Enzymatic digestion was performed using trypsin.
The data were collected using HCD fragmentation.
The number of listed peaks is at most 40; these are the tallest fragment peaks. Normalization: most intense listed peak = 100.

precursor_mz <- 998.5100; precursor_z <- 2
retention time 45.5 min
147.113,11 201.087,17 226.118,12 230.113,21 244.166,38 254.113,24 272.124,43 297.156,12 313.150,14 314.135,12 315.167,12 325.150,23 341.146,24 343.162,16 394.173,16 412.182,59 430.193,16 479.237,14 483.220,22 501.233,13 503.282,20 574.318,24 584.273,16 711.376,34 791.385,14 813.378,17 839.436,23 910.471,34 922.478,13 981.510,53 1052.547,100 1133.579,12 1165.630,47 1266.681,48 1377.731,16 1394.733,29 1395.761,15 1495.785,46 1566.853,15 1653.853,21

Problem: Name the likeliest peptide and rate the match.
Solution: Q(deam)AAASATQTIAAAQHAASTPK
Reliability: 0.99

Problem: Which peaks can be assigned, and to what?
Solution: 147.113 = y1; 244.166 = y2; 503.282 = y5; 574.318 = y6; 711.376 = y7; 839.436 = y8; 910.471 = y9; 981.510 = y10; 1052.547 = y11; 1165.630 = y12; 1266.681 = y13; 1394.733 = y14; 1495.785 = y15; 1653.853 = y17; 201.087 = b2; 272.124 = b3; 343.162 = b4; 430.193 = b5; 501.233 = b6; 254.113 = b3-H2O; 325.150 = b4-H2O; 412.182 = b5-H2O; 483.220 = b6-H2O; 813.378 = b9-H2O; 315.167 = a4; 230.113 = internal-TQ